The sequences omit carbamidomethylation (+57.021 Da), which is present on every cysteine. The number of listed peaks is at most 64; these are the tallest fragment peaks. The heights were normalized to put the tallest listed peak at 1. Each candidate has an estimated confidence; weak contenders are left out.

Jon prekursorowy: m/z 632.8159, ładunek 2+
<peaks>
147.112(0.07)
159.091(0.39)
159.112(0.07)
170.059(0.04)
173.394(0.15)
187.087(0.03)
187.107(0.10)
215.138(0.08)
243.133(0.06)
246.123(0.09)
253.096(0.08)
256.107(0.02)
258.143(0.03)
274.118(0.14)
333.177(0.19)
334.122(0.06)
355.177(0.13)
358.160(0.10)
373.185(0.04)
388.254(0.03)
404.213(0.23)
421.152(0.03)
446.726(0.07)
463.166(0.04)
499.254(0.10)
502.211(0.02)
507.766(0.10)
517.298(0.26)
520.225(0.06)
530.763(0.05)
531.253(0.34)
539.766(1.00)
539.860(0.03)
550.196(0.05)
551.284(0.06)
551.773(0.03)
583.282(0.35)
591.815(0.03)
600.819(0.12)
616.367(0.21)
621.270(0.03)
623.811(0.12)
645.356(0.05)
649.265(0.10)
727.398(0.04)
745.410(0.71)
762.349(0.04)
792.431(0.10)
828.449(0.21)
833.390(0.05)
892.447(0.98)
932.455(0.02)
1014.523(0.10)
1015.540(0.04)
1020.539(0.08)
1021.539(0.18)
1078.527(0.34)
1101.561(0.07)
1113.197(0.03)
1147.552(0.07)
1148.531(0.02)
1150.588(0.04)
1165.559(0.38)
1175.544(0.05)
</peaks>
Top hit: VSWM(+15.99)EVLAGEK, probability 0.99
Matched intensity: 84%
Protein match: Isocitrate dehydrogenase [NADP] (icd2, A0A0D8FUQ2)
Organism: Ferrimicrobium acidiphilum
Residues whose order the peaks leave open: G9-E10
Ion assignments:
<peaks>
147.112(0.07) = y1
159.091(0.39) = imm(W)
159.112(0.07) = a2
170.059(0.04) = ?
173.394(0.15) = ?
187.087(0.03) = ?
187.107(0.10) = b2
215.138(0.08) = ?
243.133(0.06) = ?
246.123(0.09) = internal SW-CO
253.096(0.08) = ?
256.107(0.02) = internal SW-H2O
258.143(0.03) = y2-H2O
274.118(0.14) = internal SW
333.177(0.19) = y3
334.122(0.06) = internal WM(+15.99)
355.177(0.13) = b3-H2O
358.160(0.10) = ?
373.185(0.04) = b3
388.254(0.03) = ?
404.213(0.23) = y4
421.152(0.03) = internal SWM(+15.99)
446.726(0.07) = y8 2+
463.166(0.04) = internal WM(+15.99)E
499.254(0.10) = ?
502.211(0.02) = b4-H2O
507.766(0.10) = y9-CH4SO 2+
517.298(0.26) = y5
520.225(0.06) = b4
530.763(0.05) = y9-H2O 2+
531.253(0.34) = y9-NH3 2+
539.766(1.00) = y9 2+
539.860(0.03) = ?
550.196(0.05) = internal SWM(+15.99)E
551.284(0.06) = y10-CH4SO 2+
551.773(0.03) = ?
583.282(0.35) = y10 2+
591.815(0.03) = ?
600.819(0.12) = p-CH4SO 2+
616.367(0.21) = y6
621.270(0.03) = a5
623.811(0.12) = p-H2O 2+
645.356(0.05) = ?
649.265(0.10) = b5
727.398(0.04) = y7-H2O
745.410(0.71) = y7
762.349(0.04) = ?
792.431(0.10) = ?
828.449(0.21) = y8-CH4SO
833.390(0.05) = ?
892.447(0.98) = y8
932.455(0.02) = b8
1014.523(0.10) = y9-CH4SO
1015.540(0.04) = ?
1020.539(0.08) = ?
1021.539(0.18) = ?
1078.527(0.34) = y9
1101.561(0.07) = y10-CH4SO
1113.197(0.03) = ?
1147.552(0.07) = y10-H2O
1148.531(0.02) = y10-NH3
1150.588(0.04) = ?
1165.559(0.38) = y10
1175.544(0.05) = ?
</peaks>
Another precursor seems to contribute: LEDLFEQIQK, charge 2, m/z 631.83; its peaks: 243.133 b2, 358.160 b3, 388.254 y3, 645.356 y5, 792.431 y6, 1020.539 y8

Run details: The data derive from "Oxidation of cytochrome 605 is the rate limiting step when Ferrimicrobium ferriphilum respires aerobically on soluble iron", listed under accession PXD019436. Taxonomy: Ferrimicrobium acidiphilum DSM 19497. The sample: run type: fraction series; strain: DSM 19497; material: cells; fraction: basic reverse phase fraction 10. Digestion enzyme: trypsin. Fragmentation by HCD; spectra measured on Orbitrap Fusion.